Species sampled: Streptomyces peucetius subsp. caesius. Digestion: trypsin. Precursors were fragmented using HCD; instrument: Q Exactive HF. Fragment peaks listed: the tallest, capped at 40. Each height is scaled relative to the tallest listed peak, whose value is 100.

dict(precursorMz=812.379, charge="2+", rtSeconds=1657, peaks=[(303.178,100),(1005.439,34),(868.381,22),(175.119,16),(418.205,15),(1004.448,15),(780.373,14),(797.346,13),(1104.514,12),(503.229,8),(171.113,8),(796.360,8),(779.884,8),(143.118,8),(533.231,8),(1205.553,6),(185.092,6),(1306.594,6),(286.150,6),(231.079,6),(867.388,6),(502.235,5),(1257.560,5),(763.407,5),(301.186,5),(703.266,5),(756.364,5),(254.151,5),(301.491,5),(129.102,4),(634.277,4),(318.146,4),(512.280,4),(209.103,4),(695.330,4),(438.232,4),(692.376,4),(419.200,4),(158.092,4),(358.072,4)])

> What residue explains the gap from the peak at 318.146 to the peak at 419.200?
Measured gap 101.054 versus residue mass 101.048: a match to threonine (T).

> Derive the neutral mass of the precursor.
Subtract 1.00728 from the m/z and multiply the result by 2: 1622.743 Da.

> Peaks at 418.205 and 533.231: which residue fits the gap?
For a gap of 115.026, the match is asparagine (N) with deamidation, with residue mass 115.027.

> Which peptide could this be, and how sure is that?
GLM(+15.99)TTVHAYTN(+0.98)DQR
Assignment confidence: 99%

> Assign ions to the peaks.
303.178 -> y2 | 1005.439 -> y8 | 868.381 -> y7 | 175.119 -> y1 | 418.205 -> y3 | 780.373 -> parent-CH4SO++ | 797.346 -> y6 | 1104.514 -> y9 | 503.229 -> y8++ | 171.113 -> b2 | 143.118 -> a2 | 533.231 -> y4 | 1205.553 -> y10 | 1306.594 -> y11 | 286.150 -> y2-NH3 | 502.235 -> b5-H2O | 763.407 -> b8-CH4SO | 756.364 -> b7 | 254.151 -> b3-CH4SO | 634.277 -> y5 | 318.146 -> b3 | 209.103 -> internal HA | 692.376 -> b7-CH4SO | 419.200 -> b4 | 158.092 -> y1-NH3

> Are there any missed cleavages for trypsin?
Zero.

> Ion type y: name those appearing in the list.
y1, y2, y3, y4, y5, y6, y7, y8, y9, y10 and y11.

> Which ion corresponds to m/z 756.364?
The ion b7 gives the peak at m/z 756.364; it corresponds to the first 7 residues (GLMTTVH), charge 1+.